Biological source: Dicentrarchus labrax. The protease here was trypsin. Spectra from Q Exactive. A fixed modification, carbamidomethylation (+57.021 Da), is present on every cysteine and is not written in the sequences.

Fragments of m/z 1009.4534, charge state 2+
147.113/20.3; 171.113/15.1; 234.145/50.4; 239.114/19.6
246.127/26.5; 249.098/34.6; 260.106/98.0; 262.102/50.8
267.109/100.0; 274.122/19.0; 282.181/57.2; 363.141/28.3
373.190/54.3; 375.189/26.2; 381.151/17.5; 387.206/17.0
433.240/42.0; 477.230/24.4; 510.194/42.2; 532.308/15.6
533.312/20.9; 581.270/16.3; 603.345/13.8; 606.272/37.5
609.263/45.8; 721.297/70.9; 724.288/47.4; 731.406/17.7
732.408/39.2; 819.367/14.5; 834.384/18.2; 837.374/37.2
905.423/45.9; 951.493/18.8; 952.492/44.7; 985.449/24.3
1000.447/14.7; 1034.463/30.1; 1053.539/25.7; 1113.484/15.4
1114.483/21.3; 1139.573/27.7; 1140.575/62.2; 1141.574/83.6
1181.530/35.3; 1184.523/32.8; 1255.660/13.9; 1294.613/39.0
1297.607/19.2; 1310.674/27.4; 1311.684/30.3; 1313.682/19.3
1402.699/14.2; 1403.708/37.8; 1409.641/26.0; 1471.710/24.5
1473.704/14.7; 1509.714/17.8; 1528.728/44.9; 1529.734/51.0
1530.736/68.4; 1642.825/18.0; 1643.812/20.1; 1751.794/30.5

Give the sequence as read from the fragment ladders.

Precursor at m/z 1009.4534 and 2+, hence neutral mass 2016.892 Da.

Beginning at water plus a proton (19.018), read the y ions from the C-terminus:
y1 147.113: +128.095 = K
y2 234.145: +87.032 = S
y4 477.230: +243.085 = tentatively D + Q, or E + N, or G + W, order unknown
y5 606.272: +129.042 = E
y6 721.297: +115.025 = D
y7 834.384: +113.087 = L/I
y8 905.423: +71.039 = A
y9 1034.463: +129.040 = E
y10 1181.530: +147.067 = F
y11 1294.613: +113.083 = L/I
y12 1409.641: +115.028 = D
y(n) 1751.794: +342.153 = a gap, not read here
Subtract the last y ion from the whole peptide (MH+): 266.11 = tentatively E + H, order unknown

b ladder from the N-terminus, baseline proton = 1.007:
b2 267.109: +266.102 = tentatively E + H, order unknown
b3 381.151: +114.042 = N
b4 510.194: +129.043 = E
b5 609.263: +99.069 = V
b6 724.288: +115.025 = D
b7 837.374: +113.086 = L/I
b9 1113.484: +276.110 = tentatively E + F, order unknown
b10 1184.523: +71.039 = A
b11 1297.607: +113.084 = L/I

These steps get as far as [gap 266.102]NEVDLFEALDE[gap 243.085]SK, leaving the gaps open. L is written for L/I.

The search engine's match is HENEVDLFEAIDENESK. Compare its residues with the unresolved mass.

HE weighs 266.102, for the gap of 266.102.
NE weighs 243.086, for the gap of 243.085.
Calculated mass 2016.891 Da; observed 2016.892 Da.

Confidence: 99%
Explained peaks:
y1 147.113
y2 234.145
y4 477.230
y5 606.272
y6 721.297
y7 834.384
y8 905.423
y9 1034.463
y10 1181.530
y11 1294.613
y12 1409.641
y15 1751.794
b2 267.109
b3 381.151
b4 510.194
b5 609.263
b6 724.288
b7 837.374
b9 1113.484
b10 1184.523
b11 1297.607
b2-H2O 249.098
b3-H2O 363.141
a2 239.114
a5 581.270
parent-H2O(2+) 1000.447
b9+i 1114.483